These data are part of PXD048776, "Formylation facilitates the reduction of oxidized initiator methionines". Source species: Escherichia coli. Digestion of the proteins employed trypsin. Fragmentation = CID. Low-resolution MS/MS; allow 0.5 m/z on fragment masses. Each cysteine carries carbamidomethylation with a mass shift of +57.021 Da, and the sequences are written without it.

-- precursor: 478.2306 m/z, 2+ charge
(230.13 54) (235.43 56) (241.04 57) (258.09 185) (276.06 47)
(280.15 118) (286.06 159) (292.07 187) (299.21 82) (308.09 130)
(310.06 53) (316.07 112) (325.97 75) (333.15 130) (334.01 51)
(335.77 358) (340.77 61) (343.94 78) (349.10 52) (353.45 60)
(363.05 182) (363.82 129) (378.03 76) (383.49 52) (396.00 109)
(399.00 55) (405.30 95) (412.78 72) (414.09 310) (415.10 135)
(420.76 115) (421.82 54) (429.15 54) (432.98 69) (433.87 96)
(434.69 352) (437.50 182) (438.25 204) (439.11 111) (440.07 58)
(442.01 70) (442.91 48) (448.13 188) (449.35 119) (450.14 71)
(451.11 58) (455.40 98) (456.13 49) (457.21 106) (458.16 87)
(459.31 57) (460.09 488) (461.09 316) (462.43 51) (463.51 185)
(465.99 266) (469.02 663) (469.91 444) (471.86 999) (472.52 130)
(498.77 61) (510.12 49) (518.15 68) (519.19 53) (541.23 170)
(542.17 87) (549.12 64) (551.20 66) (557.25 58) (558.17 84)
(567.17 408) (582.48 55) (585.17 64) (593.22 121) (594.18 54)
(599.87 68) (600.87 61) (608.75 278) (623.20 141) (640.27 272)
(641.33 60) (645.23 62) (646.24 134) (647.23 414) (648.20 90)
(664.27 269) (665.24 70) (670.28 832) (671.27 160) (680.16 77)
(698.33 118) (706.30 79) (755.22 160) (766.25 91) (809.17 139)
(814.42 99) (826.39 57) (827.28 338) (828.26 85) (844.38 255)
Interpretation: GAM(+31.99)ALFGEK (probable)
Modifications: dioxidation on M3 | Calculated mass: 954.4481 Da | Explained intensity: 20% | Backbone bonds with an ion: 5 of 8 | Species: Escherichia coli | Neutral mass: 954.447 Da | Stretches of unproven order: G1-A2, L5-F6, E8-K9
What each peak is:
precursor-H2O++	469.02
y7	827.28
y7++	414.09
y6	664.27
b3	292.07
y2-H2O	258.09
b4	363.05
b6	623.20
y3	333.15
y5	593.22
y3-NH3	316.07
y7 isotope	828.26
b7	680.16
y6 isotope	665.24
y5 isotope	594.18
y2	276.06